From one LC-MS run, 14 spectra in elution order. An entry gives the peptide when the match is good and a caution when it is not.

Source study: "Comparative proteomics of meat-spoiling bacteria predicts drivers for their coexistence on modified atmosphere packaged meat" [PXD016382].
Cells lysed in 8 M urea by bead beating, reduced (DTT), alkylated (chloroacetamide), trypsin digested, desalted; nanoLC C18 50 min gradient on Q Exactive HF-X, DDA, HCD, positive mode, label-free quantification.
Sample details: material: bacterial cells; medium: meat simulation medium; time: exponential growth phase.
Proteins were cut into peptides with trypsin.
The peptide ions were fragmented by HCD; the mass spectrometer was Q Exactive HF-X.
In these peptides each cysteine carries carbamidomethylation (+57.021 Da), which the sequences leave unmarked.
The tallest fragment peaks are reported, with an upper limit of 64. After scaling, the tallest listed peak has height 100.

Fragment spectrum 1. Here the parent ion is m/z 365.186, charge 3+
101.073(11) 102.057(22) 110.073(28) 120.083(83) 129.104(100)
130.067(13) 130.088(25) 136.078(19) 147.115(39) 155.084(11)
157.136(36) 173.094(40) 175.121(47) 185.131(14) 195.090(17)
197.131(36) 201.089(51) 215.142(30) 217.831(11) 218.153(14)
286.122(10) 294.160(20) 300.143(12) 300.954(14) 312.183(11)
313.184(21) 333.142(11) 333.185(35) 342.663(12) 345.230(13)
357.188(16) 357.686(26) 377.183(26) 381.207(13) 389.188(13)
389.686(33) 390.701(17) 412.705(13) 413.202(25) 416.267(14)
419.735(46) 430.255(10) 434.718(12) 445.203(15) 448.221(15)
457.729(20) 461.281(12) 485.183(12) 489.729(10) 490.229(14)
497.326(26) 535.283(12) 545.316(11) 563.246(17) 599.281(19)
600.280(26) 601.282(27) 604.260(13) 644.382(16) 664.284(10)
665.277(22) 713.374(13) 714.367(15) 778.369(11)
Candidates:
#1 KMGITDASDR - 90%
Annotated peaks: 175.121 is y1, 300.143 is b3-NH3, 377.183 is y3, 430.255 is b4, 448.221 is y4, 563.246 is y5

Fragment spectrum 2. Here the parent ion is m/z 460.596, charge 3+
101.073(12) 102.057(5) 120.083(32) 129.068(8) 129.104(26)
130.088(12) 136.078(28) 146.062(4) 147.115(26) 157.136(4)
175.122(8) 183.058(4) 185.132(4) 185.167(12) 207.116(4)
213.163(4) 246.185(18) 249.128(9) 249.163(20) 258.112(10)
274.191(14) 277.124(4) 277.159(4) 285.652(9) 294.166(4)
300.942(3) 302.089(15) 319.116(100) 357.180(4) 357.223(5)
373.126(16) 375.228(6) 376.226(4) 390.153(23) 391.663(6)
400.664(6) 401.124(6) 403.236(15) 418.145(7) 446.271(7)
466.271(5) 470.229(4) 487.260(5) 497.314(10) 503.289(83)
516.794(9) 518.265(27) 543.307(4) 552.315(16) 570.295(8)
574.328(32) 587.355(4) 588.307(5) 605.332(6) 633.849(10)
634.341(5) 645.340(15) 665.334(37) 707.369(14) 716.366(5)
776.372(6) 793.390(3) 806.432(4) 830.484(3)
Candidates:
#1 IYATTDKAQGALK - 99%
Annotated peaks: 101.073 is immonium Q, 129.104 is y1-H2O, 130.088 is y1-NH3, 136.078 is immonium Y, 147.115 is y1, 249.163 is a2, 277.159 is b2, 466.271 is y9++, 516.794 is y10++, 543.307 is y11-H2O++, 552.315 is y11++, 587.355 is y6, 633.849 is y12++, 830.484 is y8

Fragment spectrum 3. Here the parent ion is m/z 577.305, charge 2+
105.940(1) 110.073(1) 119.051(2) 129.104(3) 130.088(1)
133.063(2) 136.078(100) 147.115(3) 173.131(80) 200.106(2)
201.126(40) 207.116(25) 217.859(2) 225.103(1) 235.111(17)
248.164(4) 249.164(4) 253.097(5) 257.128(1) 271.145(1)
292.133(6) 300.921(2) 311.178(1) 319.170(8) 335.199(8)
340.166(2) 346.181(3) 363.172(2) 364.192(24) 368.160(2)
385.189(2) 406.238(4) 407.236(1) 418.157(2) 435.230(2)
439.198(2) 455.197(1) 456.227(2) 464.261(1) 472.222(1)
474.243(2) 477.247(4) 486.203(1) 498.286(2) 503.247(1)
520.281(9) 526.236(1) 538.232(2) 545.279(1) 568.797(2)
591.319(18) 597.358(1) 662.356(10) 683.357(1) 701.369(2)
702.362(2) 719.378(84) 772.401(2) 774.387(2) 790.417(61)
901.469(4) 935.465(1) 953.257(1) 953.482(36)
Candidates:
#1 SLYAGAANASTK - 99%
Annotated peaks: 129.104 is y1-H2O, 130.088 is y1-NH3, 136.078 is immonium Y, 147.115 is y1, 173.131 is a2, 200.106 is internal-AGA, 201.126 is b2, 207.116 is internal-YA-CO, 235.111 is internal-YA, 248.164 is y2, 257.128 is internal-AAN, 271.145 is internal-AGAA, 292.133 is internal-YAG, 335.199 is y3, 346.181 is b3-H2O, 363.172 is internal-YAGA, 364.192 is b3, 406.238 is y4, 407.236 is a4, 435.230 is b4, 474.243 is b5-H2O, 477.247 is y10++, 520.281 is y5, 545.279 is b6-H2O, 568.797 is parent-NH3++, 591.319 is y6, 662.356 is y7, 701.369 is y8-H2O, 719.378 is y8, 772.401 is y9-H2O, 790.417 is y9, 935.465 is y10-H2O, 953.482 is y10

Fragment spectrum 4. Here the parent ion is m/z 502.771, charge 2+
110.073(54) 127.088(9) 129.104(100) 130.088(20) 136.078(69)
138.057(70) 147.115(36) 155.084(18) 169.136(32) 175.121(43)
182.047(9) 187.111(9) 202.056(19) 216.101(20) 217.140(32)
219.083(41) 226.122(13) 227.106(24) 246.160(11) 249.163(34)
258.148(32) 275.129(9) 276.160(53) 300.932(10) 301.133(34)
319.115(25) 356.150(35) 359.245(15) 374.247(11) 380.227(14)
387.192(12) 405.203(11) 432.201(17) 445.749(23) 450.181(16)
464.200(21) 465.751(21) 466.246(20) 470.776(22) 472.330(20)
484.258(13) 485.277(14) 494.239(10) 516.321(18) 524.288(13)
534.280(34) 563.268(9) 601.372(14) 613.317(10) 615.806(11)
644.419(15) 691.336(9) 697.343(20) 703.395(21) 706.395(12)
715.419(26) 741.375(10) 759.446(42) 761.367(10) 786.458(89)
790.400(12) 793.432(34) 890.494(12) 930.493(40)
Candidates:
#1 AM[Oxidation]ANEIIAR - 99%
Annotated peaks: 155.084 is b2-CH4SO, 175.121 is y1, 219.083 is b2, 226.122 is b3-CH4SO, 246.160 is y2, 359.245 is y3, 472.330 is y4, 601.372 is y5, 715.419 is y6, 741.375 is b7-H2O, 786.458 is y7
Another precursor seems to contribute: IYYHHSGFQGGLK, 3+, precursor 502.93. Ions: 147.115 is y1, 374.247 is y4, 706.395 is y7, 793.432 is y8, 930.493 is y9

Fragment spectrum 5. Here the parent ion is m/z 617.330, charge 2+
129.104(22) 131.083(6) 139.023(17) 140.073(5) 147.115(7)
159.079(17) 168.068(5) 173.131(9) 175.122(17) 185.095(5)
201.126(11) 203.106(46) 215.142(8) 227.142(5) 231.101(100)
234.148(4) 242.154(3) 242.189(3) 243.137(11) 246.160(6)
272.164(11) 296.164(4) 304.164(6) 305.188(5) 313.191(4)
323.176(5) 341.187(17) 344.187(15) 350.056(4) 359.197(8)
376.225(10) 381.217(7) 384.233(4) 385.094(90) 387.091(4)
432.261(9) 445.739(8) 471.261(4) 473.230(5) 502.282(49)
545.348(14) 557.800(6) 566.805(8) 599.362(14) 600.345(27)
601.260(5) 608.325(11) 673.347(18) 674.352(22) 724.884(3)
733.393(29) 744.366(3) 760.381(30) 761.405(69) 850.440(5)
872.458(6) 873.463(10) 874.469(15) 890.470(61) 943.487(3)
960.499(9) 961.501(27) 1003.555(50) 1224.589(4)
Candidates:
#1 TEIESELKER - 99%
Annotated peaks: 175.122 is y1, 203.106 is a2, 215.142 is internal-EI-CO, 231.101 is b2, 242.189 is internal-LK, 243.137 is internal-EI, 304.164 is y2, 344.187 is b3, 381.217 is y6++, 432.261 is y3, 445.739 is y7++, 473.230 is b4, 502.282 is y8++, 545.348 is y4, 557.800 is y9-H2O++, 566.805 is y9++, 608.325 is parent-H2O++, 872.458 is y7-H2O, 890.470 is y7, 1003.555 is y8

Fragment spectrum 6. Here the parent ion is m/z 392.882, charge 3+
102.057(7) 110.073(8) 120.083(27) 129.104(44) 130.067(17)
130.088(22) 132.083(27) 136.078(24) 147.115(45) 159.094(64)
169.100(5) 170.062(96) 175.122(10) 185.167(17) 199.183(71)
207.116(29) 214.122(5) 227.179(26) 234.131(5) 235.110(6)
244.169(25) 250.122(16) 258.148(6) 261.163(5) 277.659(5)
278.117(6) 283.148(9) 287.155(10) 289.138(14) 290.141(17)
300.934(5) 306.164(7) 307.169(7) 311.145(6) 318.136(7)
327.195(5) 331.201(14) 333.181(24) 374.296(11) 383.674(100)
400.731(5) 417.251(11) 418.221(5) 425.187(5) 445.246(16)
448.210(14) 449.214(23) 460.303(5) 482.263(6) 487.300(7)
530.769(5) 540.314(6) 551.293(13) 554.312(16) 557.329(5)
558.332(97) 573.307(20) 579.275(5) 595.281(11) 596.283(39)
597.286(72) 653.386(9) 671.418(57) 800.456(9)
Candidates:
#1 VNYFVHGVNK - 99%
Annotated peaks: 110.073 is immonium H, 120.083 is immonium F, 129.104 is y1-H2O, 130.088 is y1-NH3, 136.078 is immonium Y, 147.115 is y1, 214.122 is b2, 261.163 is y2, 277.659 is y5++, 327.195 is y6++, 400.731 is y7++, 417.251 is y4, 482.263 is y8++, 530.769 is y9-NH3++, 554.312 is y5, 653.386 is y6, 800.456 is y7

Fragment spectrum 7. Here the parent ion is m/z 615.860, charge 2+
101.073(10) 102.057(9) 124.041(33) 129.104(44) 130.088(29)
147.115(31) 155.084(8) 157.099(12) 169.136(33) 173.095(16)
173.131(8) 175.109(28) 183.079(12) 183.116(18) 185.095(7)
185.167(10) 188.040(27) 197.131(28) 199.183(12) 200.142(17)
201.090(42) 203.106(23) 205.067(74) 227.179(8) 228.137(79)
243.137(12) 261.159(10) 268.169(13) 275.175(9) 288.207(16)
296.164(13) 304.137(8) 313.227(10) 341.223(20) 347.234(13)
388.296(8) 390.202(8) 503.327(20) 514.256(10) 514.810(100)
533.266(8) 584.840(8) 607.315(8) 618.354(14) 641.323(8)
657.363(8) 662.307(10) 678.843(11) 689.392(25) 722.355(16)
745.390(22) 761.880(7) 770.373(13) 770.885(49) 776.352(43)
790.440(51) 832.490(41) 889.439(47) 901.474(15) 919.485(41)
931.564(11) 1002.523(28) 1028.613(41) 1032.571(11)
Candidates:
#1 TTPVSEIDLKK - 99%
Annotated peaks: 102.057 is immonium E, 129.104 is y1-H2O, 130.088 is y1-NH3, 147.115 is y1, 175.109 is a2, 185.095 is b2-H2O, 203.106 is b2, 388.296 is y3, 503.327 is y4, 514.810 is y9++, 641.323 is internal-PVSEID, 832.490 is y7, 931.564 is y8, 1028.613 is y9
Another precursor seems to contribute: GAVLLNEEEQK, 2+, precursor 615.33. Ions: 228.137 is b3, 275.175 is y2, 341.223 is b4, 533.266 is y4, 662.307 is y5, 776.352 is y6, 889.439 is y7, 1002.523 is y8

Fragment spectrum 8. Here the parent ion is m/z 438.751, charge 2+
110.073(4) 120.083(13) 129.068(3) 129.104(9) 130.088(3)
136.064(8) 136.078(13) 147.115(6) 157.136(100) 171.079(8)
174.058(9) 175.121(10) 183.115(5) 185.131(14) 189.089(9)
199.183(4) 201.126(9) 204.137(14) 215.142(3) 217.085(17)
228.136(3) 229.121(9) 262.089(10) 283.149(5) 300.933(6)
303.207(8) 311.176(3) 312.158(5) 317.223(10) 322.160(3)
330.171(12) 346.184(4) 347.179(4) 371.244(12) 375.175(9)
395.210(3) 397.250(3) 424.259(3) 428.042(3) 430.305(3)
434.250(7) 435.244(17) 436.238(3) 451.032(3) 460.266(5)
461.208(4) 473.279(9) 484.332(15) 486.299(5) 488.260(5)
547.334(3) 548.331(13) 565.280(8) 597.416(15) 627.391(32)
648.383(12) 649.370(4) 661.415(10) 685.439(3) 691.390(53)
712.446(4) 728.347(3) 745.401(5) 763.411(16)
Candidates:
#1 IDTIMVGK - 99%
Annotated peaks: 129.104 is y1-H2O, 130.088 is y1-NH3, 147.115 is y1, 201.126 is a2, 204.137 is y2, 229.121 is b2, 303.207 is y3, 312.158 is b3-H2O, 330.171 is b3, 434.250 is y4, 547.334 is y5, 648.383 is y6, 745.401 is y7-H2O, 763.411 is y7

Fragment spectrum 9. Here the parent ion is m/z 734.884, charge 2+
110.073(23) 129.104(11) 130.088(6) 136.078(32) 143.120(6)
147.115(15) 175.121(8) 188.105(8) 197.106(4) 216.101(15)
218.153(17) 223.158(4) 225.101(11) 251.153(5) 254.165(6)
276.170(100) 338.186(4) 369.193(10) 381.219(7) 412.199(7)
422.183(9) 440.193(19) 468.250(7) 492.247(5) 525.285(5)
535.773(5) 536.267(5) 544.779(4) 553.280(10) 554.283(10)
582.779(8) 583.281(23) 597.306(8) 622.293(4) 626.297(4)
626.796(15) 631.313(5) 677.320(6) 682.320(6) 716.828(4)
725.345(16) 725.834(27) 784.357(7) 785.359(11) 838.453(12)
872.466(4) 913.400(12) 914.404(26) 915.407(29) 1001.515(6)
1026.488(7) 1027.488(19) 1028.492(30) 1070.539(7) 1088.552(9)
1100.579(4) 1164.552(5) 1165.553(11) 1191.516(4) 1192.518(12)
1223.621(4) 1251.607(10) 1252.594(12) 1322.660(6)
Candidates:
#1 RPDLDAGIYSYAK - 99%
Annotated peaks: 129.104 is y1-H2O, 130.088 is y1-NH3, 136.078 is immonium Y, 147.115 is y1, 218.153 is y2, 254.165 is b2, 369.193 is b3, 381.219 is y3, 468.250 is y4, 535.773 is b10-H2O++, 536.267 is b10-NH3++, 544.779 is b10++, 597.306 is b5, 631.313 is y5, 838.453 is b8, 872.466 is y8, 1001.515 is b9, 1070.539 is b10-H2O, 1088.552 is b10, 1100.579 is y10, 1223.621 is a11, 1251.607 is b11, 1322.660 is b12

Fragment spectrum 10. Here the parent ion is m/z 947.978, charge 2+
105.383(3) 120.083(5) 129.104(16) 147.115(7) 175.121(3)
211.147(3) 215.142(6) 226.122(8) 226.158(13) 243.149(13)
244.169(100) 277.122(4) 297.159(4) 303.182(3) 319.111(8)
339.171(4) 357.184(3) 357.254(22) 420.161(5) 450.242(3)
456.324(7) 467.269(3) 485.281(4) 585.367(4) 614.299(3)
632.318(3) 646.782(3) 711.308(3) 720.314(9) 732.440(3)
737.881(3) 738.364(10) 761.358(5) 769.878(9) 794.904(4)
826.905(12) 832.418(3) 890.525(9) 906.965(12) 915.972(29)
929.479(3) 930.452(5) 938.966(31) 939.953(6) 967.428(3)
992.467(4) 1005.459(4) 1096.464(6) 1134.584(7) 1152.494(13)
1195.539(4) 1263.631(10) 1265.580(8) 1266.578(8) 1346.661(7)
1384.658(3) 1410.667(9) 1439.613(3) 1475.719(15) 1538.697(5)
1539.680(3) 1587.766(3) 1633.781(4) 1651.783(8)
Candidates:
#1 EINKM[Oxidation]EEDGTFEVLPK - 90%
Annotated peaks: 120.083 is immonium F, 129.104 is y1-H2O, 147.115 is y1, 211.147 is internal-LP, 215.142 is a2, 226.158 is y2-H2O, 243.149 is internal-NK, 244.169 is y2, 277.122 is internal-FE, 339.171 is b3-H2O, 357.184 is b3, 357.254 is y3, 456.324 is y4, 467.269 is b4-H2O, 485.281 is b4, 585.367 is y5, 614.299 is b5-H2O, 632.318 is b5, 646.782 is b11-H2O++, 711.308 is b12-H2O++, 720.314 is b12++, 732.440 is y6, 737.881 is y13-CH4SO++, 761.358 is b6, 769.878 is y13++, 794.904 is y14-CH4SO++, 826.905 is y14++, 915.972 is parent-CH4SO++, 938.966 is parent-H2O++, 1134.584 is y10, 1263.631 is y11, 1346.661 is y12-CH4SO, 1410.667 is y12, 1439.613 is b12, 1538.697 is b13, 1587.766 is b14-CH4SO, 1633.781 is b14-H2O, 1651.783 is b14
Another precursor seems to contribute: NGM[Oxidation]TPIICCGETLEQR, 2+, precursor 947.94. Ions: 175.121 is y1, 303.182 is y2, 319.111 is b3, 420.161 is b4, 992.467 is y8, 1152.494 is y9, 1265.580 is y10, 1475.719 is y12

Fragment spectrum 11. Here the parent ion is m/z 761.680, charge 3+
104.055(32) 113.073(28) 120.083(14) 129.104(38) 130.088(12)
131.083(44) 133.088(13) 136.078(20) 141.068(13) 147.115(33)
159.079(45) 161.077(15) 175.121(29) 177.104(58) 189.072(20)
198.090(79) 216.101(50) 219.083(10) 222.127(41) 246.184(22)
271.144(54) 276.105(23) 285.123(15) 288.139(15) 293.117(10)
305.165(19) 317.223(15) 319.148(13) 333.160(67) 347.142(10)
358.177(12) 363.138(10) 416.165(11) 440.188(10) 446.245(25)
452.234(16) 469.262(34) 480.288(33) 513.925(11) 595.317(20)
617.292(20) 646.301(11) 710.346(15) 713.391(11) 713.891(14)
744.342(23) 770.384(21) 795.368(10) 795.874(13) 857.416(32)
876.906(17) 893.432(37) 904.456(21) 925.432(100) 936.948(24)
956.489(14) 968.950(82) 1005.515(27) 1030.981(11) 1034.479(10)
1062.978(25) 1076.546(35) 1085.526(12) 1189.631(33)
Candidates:
#1 ASGMSPYM[Oxidation]NDKEVFDDYAVK - 99%
Annotated peaks: 104.055 is immonium M, 120.083 is immonium F, 129.104 is y1-H2O, 130.088 is y1-NH3, 131.083 is a2, 136.078 is immonium Y, 141.068 is b2-H2O, 147.115 is y1, 159.079 is b2, 161.077 is internal-GM-CO, 189.072 is internal-GM, 198.090 is b3-H2O, 216.101 is b3, 219.083 is internal-MS, 246.184 is y2, 276.105 is internal-SGM, 317.223 is y3, 319.148 is a4, 347.142 is b4, 358.177 is internal-NDK, 363.138 is internal-SGMS, 416.165 is b5-H2O, 480.288 is y4, 595.317 is y5, 710.346 is y6, 795.368 is y13++, 795.874 is y13++ M+1, 857.416 is y7, 876.906 is y14++, 893.432 is y15-CH4SO++, 925.432 is y15++, 936.948 is y16-CH4SO++, 956.489 is y8, 968.950 is y16++, 1030.981 is y18-CH4SO++, 1034.479 is y17++, 1062.978 is y18++, 1085.526 is y9

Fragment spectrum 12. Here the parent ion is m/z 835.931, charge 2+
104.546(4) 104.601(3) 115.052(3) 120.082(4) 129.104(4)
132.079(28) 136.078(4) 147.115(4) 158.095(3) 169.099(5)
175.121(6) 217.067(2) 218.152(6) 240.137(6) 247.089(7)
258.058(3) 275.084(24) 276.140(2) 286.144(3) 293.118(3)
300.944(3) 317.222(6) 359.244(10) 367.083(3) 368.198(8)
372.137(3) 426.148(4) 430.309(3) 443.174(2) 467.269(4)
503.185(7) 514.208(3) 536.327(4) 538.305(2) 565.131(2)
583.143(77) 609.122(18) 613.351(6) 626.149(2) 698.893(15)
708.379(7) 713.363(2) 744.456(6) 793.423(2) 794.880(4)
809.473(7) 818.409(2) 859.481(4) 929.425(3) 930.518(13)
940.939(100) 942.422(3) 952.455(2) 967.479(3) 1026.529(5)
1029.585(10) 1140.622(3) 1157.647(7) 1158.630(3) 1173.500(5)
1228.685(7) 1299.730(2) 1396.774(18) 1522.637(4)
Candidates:
#1 NCPAAQVADWQIVAK - 99%
Annotated peaks: 129.104 is y1-H2O, 147.115 is y1, 218.152 is y2, 240.137 is internal-PAA, 247.089 is a2, 258.058 is b2-NH3, 275.084 is b2, 286.144 is internal-VAD, 317.222 is y3, 368.198 is internal-PAAQ, 372.137 is b3, 426.148 is b4-NH3, 430.309 is y4, 443.174 is b4, 467.269 is internal-PAAQV, 538.305 is internal-PAAQVA, 698.893 is y13++, 744.456 is y6, 859.481 is y7, 930.518 is y8, 1029.585 is y9, 1140.622 is y10-NH3, 1157.647 is y10, 1228.685 is y11, 1299.730 is y12, 1396.774 is y13

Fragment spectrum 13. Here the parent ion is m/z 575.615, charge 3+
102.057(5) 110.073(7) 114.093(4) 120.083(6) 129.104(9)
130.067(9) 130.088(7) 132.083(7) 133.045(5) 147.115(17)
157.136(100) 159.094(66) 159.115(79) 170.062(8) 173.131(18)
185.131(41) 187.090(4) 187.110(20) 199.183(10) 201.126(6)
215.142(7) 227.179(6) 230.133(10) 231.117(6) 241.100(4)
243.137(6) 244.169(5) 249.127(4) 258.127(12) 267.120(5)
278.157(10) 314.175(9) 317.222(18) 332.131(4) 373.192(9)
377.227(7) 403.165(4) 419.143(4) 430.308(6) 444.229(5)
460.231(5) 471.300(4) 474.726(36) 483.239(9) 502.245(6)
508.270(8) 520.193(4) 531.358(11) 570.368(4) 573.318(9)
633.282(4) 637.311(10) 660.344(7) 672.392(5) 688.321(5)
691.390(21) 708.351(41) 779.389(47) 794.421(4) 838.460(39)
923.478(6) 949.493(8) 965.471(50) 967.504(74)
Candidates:
#1 M[Oxidation]FEDYLTHVIGNNR - 60%
Annotated peaks: 110.073 is immonium H, 120.083 is immonium F, 267.120 is a2, 460.231 is y4, 573.318 is y5, 672.392 is y6

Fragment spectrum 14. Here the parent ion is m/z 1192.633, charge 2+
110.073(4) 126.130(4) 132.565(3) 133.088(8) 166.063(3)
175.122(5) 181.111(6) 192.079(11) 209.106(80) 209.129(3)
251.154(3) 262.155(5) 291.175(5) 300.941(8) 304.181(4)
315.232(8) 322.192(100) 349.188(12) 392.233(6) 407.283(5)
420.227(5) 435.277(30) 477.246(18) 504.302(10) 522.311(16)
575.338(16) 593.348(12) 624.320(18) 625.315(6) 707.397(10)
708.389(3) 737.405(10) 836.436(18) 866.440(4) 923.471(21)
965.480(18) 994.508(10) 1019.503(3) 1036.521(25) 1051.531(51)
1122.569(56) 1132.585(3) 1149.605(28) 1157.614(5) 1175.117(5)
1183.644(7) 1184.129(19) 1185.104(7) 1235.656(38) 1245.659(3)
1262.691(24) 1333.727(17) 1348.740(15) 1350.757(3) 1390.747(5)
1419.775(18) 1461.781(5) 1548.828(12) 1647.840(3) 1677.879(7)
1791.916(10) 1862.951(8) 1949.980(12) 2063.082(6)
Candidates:
#1 AHILSANEEALLAGAGEIFGASSR - 99%
Annotated peaks: 110.073 is immonium H, 175.122 is y1, 181.111 is a2, 209.106 is b2, 251.154 is internal-HI, 262.155 is y2, 304.181 is b3-H2O, 322.192 is b3, 349.188 is y3, 407.283 is a4, 420.227 is y4, 435.277 is b4, 477.246 is y5, 504.302 is b5-H2O, 522.311 is b5, 575.338 is b6-H2O, 593.348 is b6, 624.320 is y6, 707.397 is b7, 737.405 is y7, 836.436 is b8, 866.440 is y8, 923.471 is y9, 965.480 is b9, 994.508 is y10, 1036.521 is b10, 1051.531 is y11, 1122.569 is y12, 1132.585 is b11-NH3, 1149.605 is b11, 1235.656 is y13, 1245.659 is b12-NH3, 1262.691 is b12, 1333.727 is b13, 1348.740 is y14, 1390.747 is b14, 1419.775 is y15, 1461.781 is b15, 1548.828 is y16, 1677.879 is y17, 1791.916 is y18, 1862.951 is y19, 1949.980 is y20, 2063.082 is y21